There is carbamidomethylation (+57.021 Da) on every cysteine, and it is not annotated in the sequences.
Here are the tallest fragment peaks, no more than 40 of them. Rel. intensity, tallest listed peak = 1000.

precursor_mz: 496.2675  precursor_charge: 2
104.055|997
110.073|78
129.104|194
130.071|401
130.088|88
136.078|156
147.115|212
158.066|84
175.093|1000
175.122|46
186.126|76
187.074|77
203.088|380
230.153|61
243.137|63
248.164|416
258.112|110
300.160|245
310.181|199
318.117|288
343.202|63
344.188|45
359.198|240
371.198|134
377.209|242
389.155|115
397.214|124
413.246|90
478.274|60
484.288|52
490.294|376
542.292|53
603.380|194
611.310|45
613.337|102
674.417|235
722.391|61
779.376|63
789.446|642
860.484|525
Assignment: MADAIIETK
Assignment confidence: confident, 99%
PTMs: none; Formula: C42H74N10O15S; Bonds covered: 8 of 8; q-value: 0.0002; Source protein: Small ribosomal subunit protein uS2 (rpsB, A0A1D2K665); Protein's organism: Brochothrix thermosphacta; Neutral mass: 990.520 Da; Order taken from the database: none
Assigned peaks: 175.093 is a2, 104.055 is imm. M, 789.446 is y7, 860.484 is y8, 248.164 is y2, 203.088 is b2, 490.294 is y4, 318.117 is b3, 300.160 is int. DAI, 377.209 is y3, 359.198 is y3-H2O, 674.417 is y6, 147.115 is y1, 129.104 is y1-H2O, 603.380 is y5, 371.198 is int. ADAI, 389.155 is b4, 258.112 is int. ADA, 413.246 is int. DAII, 130.088 is y1-NH3, 187.074 is int. AD, 243.137 is int. IE, 230.153 is y2-H2O, 344.188 is int. IET

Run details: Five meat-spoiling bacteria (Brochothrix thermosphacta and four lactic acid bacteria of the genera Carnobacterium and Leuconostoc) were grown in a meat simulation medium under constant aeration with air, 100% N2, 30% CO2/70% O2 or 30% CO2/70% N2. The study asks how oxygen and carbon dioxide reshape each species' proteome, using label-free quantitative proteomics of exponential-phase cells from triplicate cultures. Sample conditions: material: bacterial cells; medium: meat simulation medium; time: exponential growth phase. The proteins underwent trypsin digestion. Spectra from Q Exactive HF-X, fragmentation method HCD.